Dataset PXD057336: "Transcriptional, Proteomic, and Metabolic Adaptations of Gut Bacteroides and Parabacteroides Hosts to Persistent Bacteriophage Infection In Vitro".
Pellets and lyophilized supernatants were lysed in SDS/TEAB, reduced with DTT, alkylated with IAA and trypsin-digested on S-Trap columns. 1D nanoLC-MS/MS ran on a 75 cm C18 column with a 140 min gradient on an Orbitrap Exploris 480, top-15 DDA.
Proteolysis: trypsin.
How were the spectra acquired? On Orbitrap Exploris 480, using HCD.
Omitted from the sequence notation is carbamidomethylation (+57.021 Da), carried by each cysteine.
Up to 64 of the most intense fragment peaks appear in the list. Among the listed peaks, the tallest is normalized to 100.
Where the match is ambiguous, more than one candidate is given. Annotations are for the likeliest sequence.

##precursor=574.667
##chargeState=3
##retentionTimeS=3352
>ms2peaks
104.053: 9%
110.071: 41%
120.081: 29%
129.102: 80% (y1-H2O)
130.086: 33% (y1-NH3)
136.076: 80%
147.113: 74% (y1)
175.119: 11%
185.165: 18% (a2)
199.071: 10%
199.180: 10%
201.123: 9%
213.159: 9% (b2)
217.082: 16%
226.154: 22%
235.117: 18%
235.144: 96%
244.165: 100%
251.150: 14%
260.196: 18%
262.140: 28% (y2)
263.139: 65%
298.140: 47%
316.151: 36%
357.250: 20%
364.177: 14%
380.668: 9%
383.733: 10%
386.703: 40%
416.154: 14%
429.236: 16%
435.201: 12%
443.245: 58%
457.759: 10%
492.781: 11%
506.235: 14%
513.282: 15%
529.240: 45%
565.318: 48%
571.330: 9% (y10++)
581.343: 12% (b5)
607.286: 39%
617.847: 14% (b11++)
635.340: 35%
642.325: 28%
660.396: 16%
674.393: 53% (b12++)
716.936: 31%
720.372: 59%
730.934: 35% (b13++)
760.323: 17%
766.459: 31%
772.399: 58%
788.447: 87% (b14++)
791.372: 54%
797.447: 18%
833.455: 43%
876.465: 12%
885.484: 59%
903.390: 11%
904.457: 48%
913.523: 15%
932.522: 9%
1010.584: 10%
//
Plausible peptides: {"IVRPDESIRPALIDK": "90%"}
Calculated mass: 1720.9836 Da
Share of listed intensity explained: 22%
Species: Bacteroides intestinalis
Order taken from the database: I1-V2, R3-D5, E6-A11
Likely co-fragmented peptide: DTVILTAGCAK, charge 2, m/z 574.81; its peaks: b2 217.08, b3 316.15, b4 429.24, y4 435.20, y6 607.29, y7 720.37, y8 833.46, y9 932.52